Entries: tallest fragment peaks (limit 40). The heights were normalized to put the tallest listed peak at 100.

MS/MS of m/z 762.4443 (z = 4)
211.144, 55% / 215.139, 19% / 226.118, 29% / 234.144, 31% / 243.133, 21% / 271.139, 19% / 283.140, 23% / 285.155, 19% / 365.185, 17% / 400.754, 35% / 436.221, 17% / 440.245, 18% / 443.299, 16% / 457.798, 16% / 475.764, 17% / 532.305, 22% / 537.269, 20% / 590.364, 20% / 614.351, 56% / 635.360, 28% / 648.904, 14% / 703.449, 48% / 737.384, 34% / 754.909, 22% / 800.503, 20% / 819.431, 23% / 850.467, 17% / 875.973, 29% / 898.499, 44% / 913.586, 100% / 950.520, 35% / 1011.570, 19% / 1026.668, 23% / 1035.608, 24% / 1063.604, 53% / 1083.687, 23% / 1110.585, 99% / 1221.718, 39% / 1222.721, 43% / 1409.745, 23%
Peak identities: y2 = 234.14, y3 = 365.19, y4 = 436.22, y5 = 537.27, y7 = 737.38, y8 = 850.47, y10 = 1110.59, y13 = 1409.75, y14^2+ = 754.91, y15^2+ = 819.43, y16^2+ = 875.97, b2 = 211.14, b6 = 590.36, b7 = 703.45, b8 = 800.50, b8^2+ = 400.75, b9 = 913.59, b10 = 1026.67, b11 = 1083.69, b13^2+ = 648.90, int. LT = 215.14, int. LE = 243.13, int. GNV = 271.14, int. IGN = 285.16
Best candidate: LPGPKPLPLIGNVLEVGNKPYLSLTAMSK, high, 90%
PTMs: none
Molecular formula: C141H236N34O38S
Monoisotopic mass: 3045.7301 Da
Matched intensity: 61%
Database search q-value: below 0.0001
Residues whose order the peaks leave open: L1-P2, G3-P6, N12-V13, G17-K19, P20-Y21, S23-L24, S28-K29

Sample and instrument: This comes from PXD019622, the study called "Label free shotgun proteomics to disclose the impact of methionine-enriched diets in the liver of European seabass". Derived from Dicentrarchus labrax. Sample details: material: liver; time: 85 days of feeding. Digest: trypsin. Recorded on Q Exactive.